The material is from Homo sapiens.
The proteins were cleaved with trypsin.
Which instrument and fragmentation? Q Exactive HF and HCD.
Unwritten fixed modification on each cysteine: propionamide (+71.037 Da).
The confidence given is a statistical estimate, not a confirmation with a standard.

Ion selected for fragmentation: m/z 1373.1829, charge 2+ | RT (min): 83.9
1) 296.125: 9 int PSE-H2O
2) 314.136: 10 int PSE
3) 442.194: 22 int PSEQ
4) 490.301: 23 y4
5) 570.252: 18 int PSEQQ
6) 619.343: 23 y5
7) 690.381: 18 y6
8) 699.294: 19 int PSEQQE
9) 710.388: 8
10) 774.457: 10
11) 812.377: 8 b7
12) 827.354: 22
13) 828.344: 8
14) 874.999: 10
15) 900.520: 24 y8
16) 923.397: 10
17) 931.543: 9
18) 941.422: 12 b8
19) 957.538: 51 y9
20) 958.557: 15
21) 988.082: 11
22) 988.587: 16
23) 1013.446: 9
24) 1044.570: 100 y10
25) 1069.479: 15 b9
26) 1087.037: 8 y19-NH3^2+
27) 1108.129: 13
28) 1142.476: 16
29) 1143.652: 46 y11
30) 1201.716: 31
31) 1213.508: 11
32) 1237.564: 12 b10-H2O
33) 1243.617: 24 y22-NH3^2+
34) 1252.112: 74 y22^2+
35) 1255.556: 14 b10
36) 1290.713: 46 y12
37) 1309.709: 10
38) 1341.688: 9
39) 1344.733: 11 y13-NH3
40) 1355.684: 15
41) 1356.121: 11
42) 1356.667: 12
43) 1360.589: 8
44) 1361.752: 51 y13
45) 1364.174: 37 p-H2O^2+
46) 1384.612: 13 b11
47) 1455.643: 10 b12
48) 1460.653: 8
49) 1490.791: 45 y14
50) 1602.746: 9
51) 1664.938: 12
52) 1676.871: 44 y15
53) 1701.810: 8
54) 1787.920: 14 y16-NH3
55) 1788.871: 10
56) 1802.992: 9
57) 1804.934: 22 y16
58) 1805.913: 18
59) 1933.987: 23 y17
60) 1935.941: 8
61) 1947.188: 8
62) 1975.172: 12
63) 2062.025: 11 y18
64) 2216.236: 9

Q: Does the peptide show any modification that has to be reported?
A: Nope.

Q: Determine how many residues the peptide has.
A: 24 residues.

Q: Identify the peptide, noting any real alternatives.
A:
- ELPSEQQEQWEAFVSGPLAETNKK | 0.99

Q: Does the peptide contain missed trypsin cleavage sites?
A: After K23; 1 in total.

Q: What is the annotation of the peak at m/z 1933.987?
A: m/z 1933.987, ion y17, the last 17 residues (EQWEAFVSGPLAETNKK), charge 1+.

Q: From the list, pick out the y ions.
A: y4, y5, y6, y8, y9, y10, y11, y12, y13, y14, y15, y16, y17, y18 and y22.

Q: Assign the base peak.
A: m/z 1044.570: y10, the last 10 residues (SGPLAETNKK), charge 1+.